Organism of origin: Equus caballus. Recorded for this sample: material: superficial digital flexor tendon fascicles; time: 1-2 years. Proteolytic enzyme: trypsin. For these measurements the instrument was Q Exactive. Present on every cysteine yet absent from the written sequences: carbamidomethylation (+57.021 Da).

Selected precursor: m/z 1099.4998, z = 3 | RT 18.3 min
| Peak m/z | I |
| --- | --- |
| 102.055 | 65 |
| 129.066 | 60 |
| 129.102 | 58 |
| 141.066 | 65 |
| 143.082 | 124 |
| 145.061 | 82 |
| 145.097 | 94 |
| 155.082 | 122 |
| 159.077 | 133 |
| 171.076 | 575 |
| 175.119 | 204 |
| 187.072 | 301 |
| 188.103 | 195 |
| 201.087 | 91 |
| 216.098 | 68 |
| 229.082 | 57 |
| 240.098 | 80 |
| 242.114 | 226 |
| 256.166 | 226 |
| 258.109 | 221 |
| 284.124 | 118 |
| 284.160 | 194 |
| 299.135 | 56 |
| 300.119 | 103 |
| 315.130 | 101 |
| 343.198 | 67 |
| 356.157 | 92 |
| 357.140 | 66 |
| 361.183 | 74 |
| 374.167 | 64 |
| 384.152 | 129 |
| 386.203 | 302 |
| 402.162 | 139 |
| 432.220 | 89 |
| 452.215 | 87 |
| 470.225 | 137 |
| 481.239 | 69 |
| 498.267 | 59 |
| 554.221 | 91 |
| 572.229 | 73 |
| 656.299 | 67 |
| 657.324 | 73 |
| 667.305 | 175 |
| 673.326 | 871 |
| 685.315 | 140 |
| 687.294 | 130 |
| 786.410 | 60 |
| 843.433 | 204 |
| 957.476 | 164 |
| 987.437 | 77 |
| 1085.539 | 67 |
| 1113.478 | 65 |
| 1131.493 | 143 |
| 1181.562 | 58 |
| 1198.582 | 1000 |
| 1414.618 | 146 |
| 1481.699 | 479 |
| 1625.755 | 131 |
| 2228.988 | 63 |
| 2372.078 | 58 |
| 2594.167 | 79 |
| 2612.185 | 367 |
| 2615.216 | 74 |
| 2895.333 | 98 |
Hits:
1. GEAGSP[+15.9949]GIP[+15.9949]GAKGEDGKDGSP[+15.9949]GEP[+15.9949]GANGLP[+15.9949]GAAGER (tentative)
Peak assignments:
mz,ion
102.055,imm. E
129.066,internal AG
143.082,internal AA
145.061,internal GS
159.077,a2
171.076,internal P[+15.9949]G
175.119,y1
187.072,b2
201.087,internal EA
216.098,internal AGS
240.098,b3-H2O
242.114,internal P[+15.9949]GA
258.109,b3
284.160,internal P[+15.9949]GI
300.119,internal P[+15.9949]GE
315.130,b4
356.157,internal P[+15.9949]GAN
357.140,internal GEP[+15.9949]G
361.183,y3
374.167,a5
384.152,b5-H2O
386.203,internal AKGE
402.162,b5
432.220,y4
554.221,b7-H2O
572.229,b7
656.299,y7-NH3
657.324,a8
667.305,b8-H2O
673.326,y7
685.315,b8
786.410,y8
843.433,y9
957.476,y10
1085.539,y12
1113.478,y24-NH3^2
1181.562,y13-NH3
1198.582,y13
2594.167,y28-H2O
2612.185,y28
2895.333,y31